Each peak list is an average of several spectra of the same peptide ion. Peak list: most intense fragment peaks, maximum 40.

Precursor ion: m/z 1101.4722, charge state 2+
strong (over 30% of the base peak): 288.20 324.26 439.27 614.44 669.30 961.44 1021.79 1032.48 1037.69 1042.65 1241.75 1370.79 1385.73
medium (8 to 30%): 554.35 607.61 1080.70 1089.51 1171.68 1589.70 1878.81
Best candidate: EGHDDDYEAQDQWPVELR
Match confidence: 0.99
Mods: none; Calculated monoisotopic mass: 2200.9298 Da; Matched intensity: 66%; Cleavages seen: 10 of 17
Annotation: 1241.75 (y10) | 288.20 (y2) | 1042.65 (y8) | 1370.79 (y11) | 669.30 (b6) | 439.27 (b4) | 961.44 (b8) | 1032.48 (b9) | 324.26 (b3) | 554.35 (b5) | 1878.81 (y15) | 1589.70 (b13)

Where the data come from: Sample from Zea mays. Method used for fragmentation: HCD. Fragment tolerance: 0.5 m/z.